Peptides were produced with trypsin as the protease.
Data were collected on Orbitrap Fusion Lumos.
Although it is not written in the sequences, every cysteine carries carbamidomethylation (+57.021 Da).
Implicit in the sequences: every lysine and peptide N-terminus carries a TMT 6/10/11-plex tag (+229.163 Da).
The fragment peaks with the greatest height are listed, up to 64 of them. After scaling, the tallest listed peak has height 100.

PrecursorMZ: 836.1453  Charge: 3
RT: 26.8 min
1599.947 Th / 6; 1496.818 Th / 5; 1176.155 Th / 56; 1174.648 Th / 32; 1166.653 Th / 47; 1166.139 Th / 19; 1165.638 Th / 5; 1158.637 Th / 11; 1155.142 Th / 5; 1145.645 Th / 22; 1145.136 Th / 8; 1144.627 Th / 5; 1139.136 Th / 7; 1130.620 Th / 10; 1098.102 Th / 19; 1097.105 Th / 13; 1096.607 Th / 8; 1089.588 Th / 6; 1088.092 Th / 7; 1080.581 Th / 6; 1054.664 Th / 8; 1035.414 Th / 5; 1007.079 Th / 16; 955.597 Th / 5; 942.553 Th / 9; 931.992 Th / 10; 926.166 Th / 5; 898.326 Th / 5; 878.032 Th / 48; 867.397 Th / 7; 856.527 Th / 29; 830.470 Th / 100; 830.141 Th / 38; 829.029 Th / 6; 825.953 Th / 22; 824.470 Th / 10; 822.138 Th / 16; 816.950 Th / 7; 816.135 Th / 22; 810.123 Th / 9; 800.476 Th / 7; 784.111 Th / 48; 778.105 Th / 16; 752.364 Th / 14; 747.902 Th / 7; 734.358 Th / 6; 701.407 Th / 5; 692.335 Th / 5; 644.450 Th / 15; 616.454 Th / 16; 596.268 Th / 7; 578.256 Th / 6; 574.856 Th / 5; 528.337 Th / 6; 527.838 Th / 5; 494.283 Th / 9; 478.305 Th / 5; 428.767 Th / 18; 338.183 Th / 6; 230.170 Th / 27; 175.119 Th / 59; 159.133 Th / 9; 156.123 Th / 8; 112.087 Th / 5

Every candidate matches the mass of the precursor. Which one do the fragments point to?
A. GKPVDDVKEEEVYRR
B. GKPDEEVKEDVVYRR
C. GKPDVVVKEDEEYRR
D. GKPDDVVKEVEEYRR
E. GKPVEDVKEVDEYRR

Candidate C. Compare the matched b and y ions: 8 for A, 9 for B, 17 for C, 12 for D and 7 for E.

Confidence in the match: 99%
Matched peaks: {"112.087": "imm. R-NH3", "175.119": "y(1)", "230.170": "cleaved tag", "428.767": "b(4)(2+)", "478.305": "b(5)(2+)", "494.283": "y(3)", "527.838": "b(6)(2+)", "528.337": "b(6)(2+) M+1", "578.256": "EEYR internal", "616.454": "a(2)", "644.450": "b(2)", "701.407": "VKED internal", "734.358": "y(5)-H2O", "752.364": "y(5)", "816.950": "y(11)-H2O(2+)", "825.953": "y(11)(2+)", "830.141": "parent-H2O(3+)", "830.470": "parent-NH3(3+)", "856.527": "b(4)", "867.397": "y(6)", "878.032": "b(10)(2+)", "931.992": "y(13)(2+)", "942.553": "b(11)(2+)", "955.597": "b(5)", "1007.079": "b(12)(2+)", "1054.664": "b(6)", "1166.653": "b(14)(2+)"}